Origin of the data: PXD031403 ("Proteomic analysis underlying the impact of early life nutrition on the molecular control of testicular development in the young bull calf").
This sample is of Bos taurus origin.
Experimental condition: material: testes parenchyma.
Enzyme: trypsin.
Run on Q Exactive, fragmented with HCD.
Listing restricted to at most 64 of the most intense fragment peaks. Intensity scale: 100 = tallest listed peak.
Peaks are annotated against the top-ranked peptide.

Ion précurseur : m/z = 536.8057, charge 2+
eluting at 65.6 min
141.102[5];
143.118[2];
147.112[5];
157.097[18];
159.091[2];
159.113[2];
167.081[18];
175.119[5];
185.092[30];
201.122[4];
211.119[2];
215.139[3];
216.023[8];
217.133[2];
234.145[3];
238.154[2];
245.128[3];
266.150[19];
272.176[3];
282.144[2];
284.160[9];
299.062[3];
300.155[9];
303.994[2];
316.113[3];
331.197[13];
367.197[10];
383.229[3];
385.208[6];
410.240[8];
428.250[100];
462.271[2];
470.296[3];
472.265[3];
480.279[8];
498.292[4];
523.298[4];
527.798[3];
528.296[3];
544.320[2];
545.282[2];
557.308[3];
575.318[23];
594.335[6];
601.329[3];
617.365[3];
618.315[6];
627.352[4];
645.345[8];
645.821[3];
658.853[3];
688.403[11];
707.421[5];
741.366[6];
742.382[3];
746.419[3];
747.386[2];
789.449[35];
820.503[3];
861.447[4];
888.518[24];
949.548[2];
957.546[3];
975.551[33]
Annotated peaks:
428.25 y(4)+
789.45 y(7)+
975.55 y(9)+
185.09 b(2)+
888.52 y(8)+
575.32 y(5)+
266.15 b(3)-H2O+
167.08 b(2)-H2O+
157.10 a(2)+
331.20 y(3)+
688.40 y(6)+
367.20 b(4)-H2O+
284.16 b(3)+
410.24 y(4)-H2O+
480.28 b(5)-H2O+
385.21 b(4)+
147.11 y(1)+
627.35 b(6)-H2O+
498.29 b(5)+
201.12 internal VT
528.30 p-NH3++
234.15 y(2)+
470.30 a(5)+
215.14 internal TL
557.31 y(5)-H2O+
245.13 internal FP
957.55 y(9)-H2O+
527.80 p-H2O++
282.14 internal PPS
217.13 internal FP-CO
Call: PSVTLFPPSK
Confidence in the match: 99%
Molecular formula: C51H81N11O14
Calculated monoisotopic mass: 1071.5964 Da
Observed mass: 1071.597 Da
Order not fixed by the main ion series: none